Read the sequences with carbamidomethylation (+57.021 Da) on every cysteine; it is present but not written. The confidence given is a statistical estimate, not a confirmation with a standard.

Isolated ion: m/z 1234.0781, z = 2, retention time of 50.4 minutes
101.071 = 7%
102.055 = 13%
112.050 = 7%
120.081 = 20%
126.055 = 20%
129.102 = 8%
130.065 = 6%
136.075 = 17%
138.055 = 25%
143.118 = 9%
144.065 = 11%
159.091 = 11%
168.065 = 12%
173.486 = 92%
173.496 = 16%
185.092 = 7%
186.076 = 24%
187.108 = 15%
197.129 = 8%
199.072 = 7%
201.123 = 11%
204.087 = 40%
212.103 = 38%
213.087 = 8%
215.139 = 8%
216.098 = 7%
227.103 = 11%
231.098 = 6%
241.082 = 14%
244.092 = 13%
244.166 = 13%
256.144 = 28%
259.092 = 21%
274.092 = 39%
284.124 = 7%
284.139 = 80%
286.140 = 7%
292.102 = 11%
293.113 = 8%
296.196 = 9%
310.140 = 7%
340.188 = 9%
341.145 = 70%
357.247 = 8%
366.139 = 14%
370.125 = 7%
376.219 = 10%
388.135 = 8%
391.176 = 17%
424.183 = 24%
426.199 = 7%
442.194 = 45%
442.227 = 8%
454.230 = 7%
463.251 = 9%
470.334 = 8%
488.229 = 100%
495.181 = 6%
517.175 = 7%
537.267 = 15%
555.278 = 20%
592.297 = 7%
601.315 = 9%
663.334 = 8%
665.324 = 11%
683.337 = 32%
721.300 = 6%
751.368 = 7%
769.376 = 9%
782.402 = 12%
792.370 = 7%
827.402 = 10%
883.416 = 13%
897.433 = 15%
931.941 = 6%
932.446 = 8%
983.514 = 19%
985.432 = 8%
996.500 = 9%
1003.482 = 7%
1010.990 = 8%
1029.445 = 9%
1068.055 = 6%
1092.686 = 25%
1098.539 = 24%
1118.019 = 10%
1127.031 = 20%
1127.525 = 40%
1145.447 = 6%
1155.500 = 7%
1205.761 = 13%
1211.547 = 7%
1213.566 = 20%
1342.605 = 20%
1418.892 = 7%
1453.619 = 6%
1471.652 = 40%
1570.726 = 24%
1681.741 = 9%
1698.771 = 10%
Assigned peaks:
- Imm-Q, 101.071
- Imm-E, 102.055
- Imm-W, 159.091
- a2, 187.108
- internal PEL, 340.188
- internal PNE, 341.145
- y2, 391.176
- b4, 426.199
- internal PNET, 442.194
- y3, 488.229
- internal PNETL, 555.278
- y4, 601.315
- internal PNETLQ, 683.337
- b7-H2O, 751.368
- b7, 769.376
- y6, 827.402
- b8, 897.433
- y7, 983.514
- b9, 996.500
- y8, 1098.539
- y18-H2O^2+, 1118.019
- y18^2+, 1127.031
- y18^2+ 13C, 1127.525
- y9, 1213.566
- y10, 1342.605
- y11, 1471.652
- y12, 1570.726
- y13-NH3, 1681.741
- y13, 1698.771
Assignment: DVPNETLQVEEDDRPELPWW [0.99]
Modified residues: none
Molecular formula: C110H159N27O38
Precursor mass error: +3.1 ppm
Intensity explained: 39%
Backbone bonds with an ion: 13 of 19
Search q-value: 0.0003
Species: Homo sapiens
Measured neutral mass: 2466.142 Da
Cleavage: one end was not made by the enzyme

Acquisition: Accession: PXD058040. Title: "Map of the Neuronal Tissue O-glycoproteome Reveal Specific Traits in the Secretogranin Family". Taxonomy: Homo sapiens. Conditions of this sample: strain: SH-SY5Y; material: conditioned culture medium (secretome); genotype: wild type; medium: serum-free RPMI. Protease: trypsin. The measurements used Orbitrap Fusion as the mass spectrometer and HCD for fragmentation.